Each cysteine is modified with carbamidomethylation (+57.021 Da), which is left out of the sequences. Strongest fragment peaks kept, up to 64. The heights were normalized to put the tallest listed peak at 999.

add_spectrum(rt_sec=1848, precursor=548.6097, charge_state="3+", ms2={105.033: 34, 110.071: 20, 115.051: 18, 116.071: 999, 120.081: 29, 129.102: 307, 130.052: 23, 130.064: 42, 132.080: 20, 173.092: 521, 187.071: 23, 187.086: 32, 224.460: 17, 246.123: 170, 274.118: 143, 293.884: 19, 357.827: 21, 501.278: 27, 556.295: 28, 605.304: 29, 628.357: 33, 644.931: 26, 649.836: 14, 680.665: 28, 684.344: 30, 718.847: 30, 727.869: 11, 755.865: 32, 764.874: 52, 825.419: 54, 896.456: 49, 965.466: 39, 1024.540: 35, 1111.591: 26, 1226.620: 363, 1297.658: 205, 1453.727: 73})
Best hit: SWKPRSQLQDASSGP
Probability: 90%
Formula: C70H110N22O24
Explained intensity: 74%
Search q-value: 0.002
Taxon: Mus musculus
Residues whose order the peaks leave open: S1-W2, K3-Q9
Ion assignments:
* 116.071 = y1
* 173.092 = y2
* 187.071 = int(DA)
* 246.123 = a2
* 274.118 = b2
* 556.295 = b9^2+
* 605.304 = b10-17^2+
* 684.344 = b12-17^2+
* 755.865 = b14-18^2+
* 764.874 = b14^2+
* 1111.591 = b9
* 1226.620 = b10
* 1297.658 = b11
* 1453.727 = b13-18

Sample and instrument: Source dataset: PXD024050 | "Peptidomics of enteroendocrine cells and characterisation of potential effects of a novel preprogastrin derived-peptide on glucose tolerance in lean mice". The sample was obtained from Mus musculus. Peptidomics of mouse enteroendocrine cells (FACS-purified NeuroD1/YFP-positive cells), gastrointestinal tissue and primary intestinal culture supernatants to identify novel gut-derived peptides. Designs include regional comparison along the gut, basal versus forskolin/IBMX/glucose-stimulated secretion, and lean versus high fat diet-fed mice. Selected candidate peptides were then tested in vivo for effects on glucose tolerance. Protease digestion: not performed. Instrument = Q Exactive.